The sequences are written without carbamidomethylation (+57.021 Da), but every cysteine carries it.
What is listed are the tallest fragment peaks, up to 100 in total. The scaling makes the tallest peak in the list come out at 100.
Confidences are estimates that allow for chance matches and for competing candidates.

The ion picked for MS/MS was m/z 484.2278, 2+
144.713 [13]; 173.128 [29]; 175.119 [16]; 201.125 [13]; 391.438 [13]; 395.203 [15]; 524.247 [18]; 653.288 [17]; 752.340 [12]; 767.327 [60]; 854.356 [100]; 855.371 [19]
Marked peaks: 173.128 = a2+; 175.119 = y1+; 201.125 = b2+; 395.203 = y3+; 524.247 = y4+; 653.288 = y5+; 767.327 = y6+; 854.356 = y7+
Putative peptide: ISNEEGYR
Estimated confidence: high
Not ruled out: none found
PTMs: none; Molecular formula: C40H62N12O16; Calculated monoisotopic mass: 966.4407 Da; Backbone bonds with an ion: 6 of 7; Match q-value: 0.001; Source protein: Dipeptidyl peptidase 4 (DPP4, P27487); Observed mass: 966.441 Da; Specificity: one end was not made by the enzyme; Stretches of unproven order: G6-Y7

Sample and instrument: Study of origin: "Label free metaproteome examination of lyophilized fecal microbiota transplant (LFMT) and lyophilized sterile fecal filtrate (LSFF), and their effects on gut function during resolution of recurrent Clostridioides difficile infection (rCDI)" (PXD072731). This one is from Homo sapiens. Metaproteomics of stool from recurrent Clostridioides difficile infection patients treated with lyophilized fecal microbiota transplant (LFMT) or lyophilized sterile fecal filtrate (LSFF), at baseline and 24 weeks after treatment. The investigational products themselves were also compared, split into soluble and insoluble fractions. The runs here appear to be the investigational product fractions. Digestion enzyme: trypsin. MS2 spectra: HCD, acquired on Orbitrap Exploris 480.